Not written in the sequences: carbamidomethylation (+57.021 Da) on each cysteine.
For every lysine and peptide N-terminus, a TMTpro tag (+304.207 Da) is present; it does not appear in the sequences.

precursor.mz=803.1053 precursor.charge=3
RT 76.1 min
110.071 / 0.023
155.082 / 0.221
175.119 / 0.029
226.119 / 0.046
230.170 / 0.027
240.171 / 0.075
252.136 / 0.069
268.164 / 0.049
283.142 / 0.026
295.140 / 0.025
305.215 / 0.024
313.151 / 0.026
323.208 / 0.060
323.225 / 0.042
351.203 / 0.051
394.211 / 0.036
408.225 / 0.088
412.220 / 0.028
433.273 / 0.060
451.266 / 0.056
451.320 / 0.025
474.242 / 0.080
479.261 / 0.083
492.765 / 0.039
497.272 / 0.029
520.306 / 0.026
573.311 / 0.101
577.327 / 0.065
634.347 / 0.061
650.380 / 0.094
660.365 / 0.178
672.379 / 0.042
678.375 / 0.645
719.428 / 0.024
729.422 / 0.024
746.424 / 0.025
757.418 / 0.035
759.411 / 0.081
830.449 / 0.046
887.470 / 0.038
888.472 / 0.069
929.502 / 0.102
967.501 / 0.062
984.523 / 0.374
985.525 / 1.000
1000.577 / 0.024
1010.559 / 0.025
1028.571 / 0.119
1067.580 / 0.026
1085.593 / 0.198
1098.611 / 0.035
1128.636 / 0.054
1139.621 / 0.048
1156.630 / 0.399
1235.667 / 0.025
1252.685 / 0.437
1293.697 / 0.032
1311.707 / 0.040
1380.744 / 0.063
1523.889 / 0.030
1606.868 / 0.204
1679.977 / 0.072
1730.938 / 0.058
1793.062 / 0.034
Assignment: QSGTPPGVGAPGIPGASVVGGAGGR
Estimated probability: 0.99
Molecular formula: C97[13C]7H172N30[15N]2O33
Calculated monoisotopic mass: 2406.2940 Da
Share of listed intensity explained: 58%
Bonds covered: 16 of 24
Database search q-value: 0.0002
Taxon: Rattus norvegicus
Peak identities: internal PG = 155.082, y1 = 175.119, internal GAP = 226.119, internal PPG = 252.136, internal PGI = 268.164, internal GAPG = 283.142, cleaved tag = 305.215, internal PGAS = 313.151, internal PPGV = 351.203, internal PPGVG = 408.225, internal PGASV = 412.220, b1 = 433.273, y6 = 474.242, internal PPGVGA = 479.261, y12(2+) = 492.765, b2 = 520.306, y7 = 573.311, b3 = 577.327, a4 = 650.380, b4-H2O = 660.365, y8 = 672.379, b4 = 678.375, b5-H2O = 757.418, y9 = 759.411, y10 = 830.449, y11 = 887.470, b7 = 929.502, y12-NH3 = 967.501, y12 = 984.523, a8 = 1000.577, b8-H2O = 1010.559, b8 = 1028.571, b9-H2O = 1067.580, b9 = 1085.593, a10 = 1128.636, b10 = 1156.630, b11-H2O = 1235.667

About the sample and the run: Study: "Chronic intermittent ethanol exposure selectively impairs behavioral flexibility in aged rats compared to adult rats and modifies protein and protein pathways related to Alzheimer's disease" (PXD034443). The origin of the sample is Rattus norvegicus. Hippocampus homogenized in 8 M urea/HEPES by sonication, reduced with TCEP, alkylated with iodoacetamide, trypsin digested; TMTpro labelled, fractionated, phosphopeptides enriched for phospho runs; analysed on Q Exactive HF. The proteins had been digested by trypsin. The instrument in this experiment was Q Exactive HF.